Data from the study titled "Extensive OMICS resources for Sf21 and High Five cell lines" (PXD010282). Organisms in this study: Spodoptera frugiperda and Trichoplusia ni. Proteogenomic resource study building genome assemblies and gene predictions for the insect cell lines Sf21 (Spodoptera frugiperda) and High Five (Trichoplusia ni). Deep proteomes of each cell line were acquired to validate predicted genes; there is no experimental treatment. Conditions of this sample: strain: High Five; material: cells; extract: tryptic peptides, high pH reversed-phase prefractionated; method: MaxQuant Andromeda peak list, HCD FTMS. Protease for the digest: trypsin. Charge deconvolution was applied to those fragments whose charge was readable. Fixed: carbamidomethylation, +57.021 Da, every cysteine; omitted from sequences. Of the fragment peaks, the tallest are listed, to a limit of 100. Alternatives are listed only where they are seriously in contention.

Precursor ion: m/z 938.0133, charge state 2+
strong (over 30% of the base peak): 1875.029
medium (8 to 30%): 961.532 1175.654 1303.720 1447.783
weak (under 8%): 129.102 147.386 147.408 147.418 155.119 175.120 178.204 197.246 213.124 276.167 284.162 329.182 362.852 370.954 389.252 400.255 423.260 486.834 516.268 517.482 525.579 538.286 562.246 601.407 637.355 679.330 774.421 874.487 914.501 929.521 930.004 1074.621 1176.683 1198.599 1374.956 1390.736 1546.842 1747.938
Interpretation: KAEVGSQTLSTGDIVITR (99%)
Modifications: none | Mass error: +0.6 ppm | Share of listed intensity explained: 75% | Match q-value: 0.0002 | Source protein: Egalitarian protein homolog (LOC113506524, A0A7E5WY95) | Protein positions: 810-827 | Protein's organism: Trichoplusia ni
Matched peaks:
1875.029: precursor
961.532: y9
1447.783: y14
1303.720: y12
1175.654: y11
1074.621: y10
1546.842: y15
601.407: y5
1390.736: y13
874.487: y8
329.182: b3
389.252: y3
914.501: b9
175.120: y1
276.167: y2